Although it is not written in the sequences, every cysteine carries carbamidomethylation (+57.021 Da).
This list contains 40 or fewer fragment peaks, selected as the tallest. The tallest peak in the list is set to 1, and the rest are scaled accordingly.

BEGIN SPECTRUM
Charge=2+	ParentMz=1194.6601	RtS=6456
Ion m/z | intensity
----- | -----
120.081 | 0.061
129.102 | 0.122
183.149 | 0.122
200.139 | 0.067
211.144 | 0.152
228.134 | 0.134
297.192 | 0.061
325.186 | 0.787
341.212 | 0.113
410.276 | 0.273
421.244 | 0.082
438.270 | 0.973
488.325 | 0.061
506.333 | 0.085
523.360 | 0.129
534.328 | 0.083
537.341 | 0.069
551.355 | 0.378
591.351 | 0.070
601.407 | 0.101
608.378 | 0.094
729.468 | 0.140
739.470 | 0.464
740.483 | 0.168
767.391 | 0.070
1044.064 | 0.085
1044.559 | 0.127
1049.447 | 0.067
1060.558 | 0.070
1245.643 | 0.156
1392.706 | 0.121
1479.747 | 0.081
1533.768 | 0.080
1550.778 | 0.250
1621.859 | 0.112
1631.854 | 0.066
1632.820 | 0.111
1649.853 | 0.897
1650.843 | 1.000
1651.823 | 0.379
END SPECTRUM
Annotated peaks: b16 13C 1650.843 | internal-PLNL 438.270 | b16 1649.853 | internal-PLN 325.186 | y7 739.470 | internal-PLNLI 551.355 | b15 1550.778 | b12 1245.643 | b2-NH3 211.144 | b6 729.468 | b20++ 13C 1044.559 | b13 1392.706 | a16 1621.859 | b16-NH3 1632.820 | b5 601.407 | internal-PLNLIG 608.378 | b20++ 1044.064 | b14 1479.747 | b15-NH3 1533.768 | b15-NH3++ 767.391 | b10 1060.558 | b16-H2O 1631.854 | imm(F) 120.081 | b4 488.325
First choice: KVIFLQGGGCGQFSAVPLNLIGL [fairly confident]
Mods: only the fixed ones; Formula: C110H178N28O29S; Theoretical neutral mass: 2387.3035 Da; Error: +0.9 ppm; Source protein: Phosphoserine aminotransferase (PSAT1, Q9Y617); Location: 71-93; Species: Homo sapiens; Order taken from the database: K1-F4, G7-C10, G11-Q12, P17-L20, I21-L23

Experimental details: Sample species: Homo sapiens. The sample: material: frontal cortex; clinical group: Alzheimer's disease. Proteins were cut into peptides with Lys-N. Spectra from Orbitrap Eclipse, fragmentation method HCD.